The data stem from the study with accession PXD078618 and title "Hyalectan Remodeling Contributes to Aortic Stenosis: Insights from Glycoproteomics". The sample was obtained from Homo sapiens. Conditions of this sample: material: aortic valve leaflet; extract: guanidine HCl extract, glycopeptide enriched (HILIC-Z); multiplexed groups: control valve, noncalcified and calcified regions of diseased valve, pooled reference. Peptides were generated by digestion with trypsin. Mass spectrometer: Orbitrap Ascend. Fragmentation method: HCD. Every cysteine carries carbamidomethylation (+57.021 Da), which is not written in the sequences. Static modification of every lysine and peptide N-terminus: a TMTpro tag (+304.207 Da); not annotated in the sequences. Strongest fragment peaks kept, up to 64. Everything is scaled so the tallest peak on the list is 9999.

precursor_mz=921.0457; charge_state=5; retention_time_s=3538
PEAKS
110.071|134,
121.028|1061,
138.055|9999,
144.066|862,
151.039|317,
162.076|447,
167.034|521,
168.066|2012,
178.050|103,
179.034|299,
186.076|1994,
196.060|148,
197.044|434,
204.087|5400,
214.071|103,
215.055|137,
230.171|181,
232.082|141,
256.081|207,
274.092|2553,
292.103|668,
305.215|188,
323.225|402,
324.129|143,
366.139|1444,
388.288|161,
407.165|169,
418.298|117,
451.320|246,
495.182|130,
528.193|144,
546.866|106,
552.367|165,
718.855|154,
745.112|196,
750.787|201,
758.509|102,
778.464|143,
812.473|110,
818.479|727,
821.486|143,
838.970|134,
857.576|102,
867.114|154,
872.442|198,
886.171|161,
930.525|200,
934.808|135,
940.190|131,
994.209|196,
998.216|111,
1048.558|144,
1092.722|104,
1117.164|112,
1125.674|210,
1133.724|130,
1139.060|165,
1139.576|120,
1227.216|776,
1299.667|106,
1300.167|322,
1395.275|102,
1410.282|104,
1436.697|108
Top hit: LLQVVYLHSNNITK plus an N-glycan near 2351 Da; its composition is open
Estimated probability: 90%
Alternative assignments: none in contention
Annotated peaks:
- imm H, 110.071
- HexNAc fragment oxonium, 138.055
- HexNAc fragment oxonium, 144.066
- HexNAc-2H2O oxonium, 168.066
- HexNAc-H2O oxonium, 186.076
- HexNAc oxonium, 204.087
- NeuAc-H2O oxonium, 274.092
- NeuAc oxonium, 292.103
- tag ion, 305.215
- HexHexNAc oxonium, 366.139
- b1, 418.298
- y1, 451.320
- Hex2HexNAc oxonium, 528.193
- y2, 552.367
- Y0+++, 750.787
- b4, 758.509
- Y1+++, 818.479
- b5, 857.576
- Y2+++, 886.171
- Y3+++, 940.190
- Y4+++, 994.209
- Y0++, 1125.674
- b7, 1133.724
- Y1++, 1227.216